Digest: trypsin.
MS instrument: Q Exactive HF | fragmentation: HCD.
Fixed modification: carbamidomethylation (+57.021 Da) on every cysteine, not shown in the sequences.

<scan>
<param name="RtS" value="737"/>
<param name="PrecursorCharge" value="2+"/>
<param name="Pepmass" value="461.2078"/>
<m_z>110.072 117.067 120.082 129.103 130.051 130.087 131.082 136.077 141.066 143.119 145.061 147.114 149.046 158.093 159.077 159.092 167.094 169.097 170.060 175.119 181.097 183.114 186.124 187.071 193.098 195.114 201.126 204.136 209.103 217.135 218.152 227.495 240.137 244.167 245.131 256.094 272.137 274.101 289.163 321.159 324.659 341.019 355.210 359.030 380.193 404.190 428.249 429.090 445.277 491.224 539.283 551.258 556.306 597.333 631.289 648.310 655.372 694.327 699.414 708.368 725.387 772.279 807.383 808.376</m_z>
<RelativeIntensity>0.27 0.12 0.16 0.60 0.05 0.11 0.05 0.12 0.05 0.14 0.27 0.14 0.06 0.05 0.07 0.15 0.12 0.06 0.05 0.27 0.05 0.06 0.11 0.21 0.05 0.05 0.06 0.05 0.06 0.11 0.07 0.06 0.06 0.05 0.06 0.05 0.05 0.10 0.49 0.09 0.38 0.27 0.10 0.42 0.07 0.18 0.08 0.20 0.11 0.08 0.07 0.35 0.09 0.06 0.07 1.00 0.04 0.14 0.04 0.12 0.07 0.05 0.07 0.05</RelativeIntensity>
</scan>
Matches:
  SGEPFDNR, 99%
PTMs: none; Formula: C38H56N12O15; Calculated monoisotopic mass: 920.3988 Da; Precursor error: +2.4 ppm; Cleavages seen: 6 of 7; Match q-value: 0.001; Measured neutral mass: 920.401 Da
Interpreted peaks: 117.067 a2, 120.082 Imm-F, 145.061 b2, 158.093 y1-NH3, 175.119 y1, 256.094 b3-H2O, 272.137 y2-NH3, 274.101 b3, 289.163 y2, 324.659 y5^2, 404.190 y3, 551.258 y4, 631.289 y5-NH3, 648.310 y5